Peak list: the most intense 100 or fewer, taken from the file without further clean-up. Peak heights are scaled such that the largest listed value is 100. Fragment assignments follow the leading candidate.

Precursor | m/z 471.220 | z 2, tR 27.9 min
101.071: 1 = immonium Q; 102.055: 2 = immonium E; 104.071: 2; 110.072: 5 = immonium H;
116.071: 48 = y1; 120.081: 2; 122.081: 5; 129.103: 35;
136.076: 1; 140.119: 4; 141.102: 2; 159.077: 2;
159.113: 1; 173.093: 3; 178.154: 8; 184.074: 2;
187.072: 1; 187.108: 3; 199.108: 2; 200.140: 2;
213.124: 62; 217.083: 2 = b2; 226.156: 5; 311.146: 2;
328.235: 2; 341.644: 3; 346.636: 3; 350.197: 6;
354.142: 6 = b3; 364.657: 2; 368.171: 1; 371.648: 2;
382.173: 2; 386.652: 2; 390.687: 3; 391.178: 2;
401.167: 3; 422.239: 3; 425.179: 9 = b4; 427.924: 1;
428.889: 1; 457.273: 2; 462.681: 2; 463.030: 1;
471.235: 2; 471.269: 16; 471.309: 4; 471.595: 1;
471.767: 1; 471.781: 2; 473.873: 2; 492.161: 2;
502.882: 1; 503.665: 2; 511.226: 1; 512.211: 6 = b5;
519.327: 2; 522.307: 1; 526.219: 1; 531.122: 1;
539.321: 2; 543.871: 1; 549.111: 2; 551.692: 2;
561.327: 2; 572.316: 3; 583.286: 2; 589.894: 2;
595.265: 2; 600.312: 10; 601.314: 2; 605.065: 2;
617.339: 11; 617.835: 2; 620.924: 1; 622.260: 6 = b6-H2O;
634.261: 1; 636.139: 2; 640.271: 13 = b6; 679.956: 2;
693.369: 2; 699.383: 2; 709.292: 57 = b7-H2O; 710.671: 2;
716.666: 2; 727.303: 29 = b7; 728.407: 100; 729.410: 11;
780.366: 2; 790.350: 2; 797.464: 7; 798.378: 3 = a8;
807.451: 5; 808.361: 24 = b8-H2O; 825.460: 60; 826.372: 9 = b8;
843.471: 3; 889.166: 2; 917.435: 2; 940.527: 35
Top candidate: SEHASQSVP
Match confidence: firm
Mods: none | Elemental formula: C38H60N12O16 | Calculated monoisotopic mass: 940.4250 Da | Cleavages seen: 7 of 8 | Protein match: Nucleoprotein TPR (TPR, P12270) | Species: Homo sapiens

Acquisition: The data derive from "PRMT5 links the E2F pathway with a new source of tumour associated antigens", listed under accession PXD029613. The sample is from Homo sapiens. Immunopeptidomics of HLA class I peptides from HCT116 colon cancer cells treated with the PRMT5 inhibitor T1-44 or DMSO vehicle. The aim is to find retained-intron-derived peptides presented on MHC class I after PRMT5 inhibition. Sample conditions: strain: HCT116; material: colon cancer cells. A protease was not used on the sample before the peptides were measured. Data were collected on Orbitrap Fusion Lumos.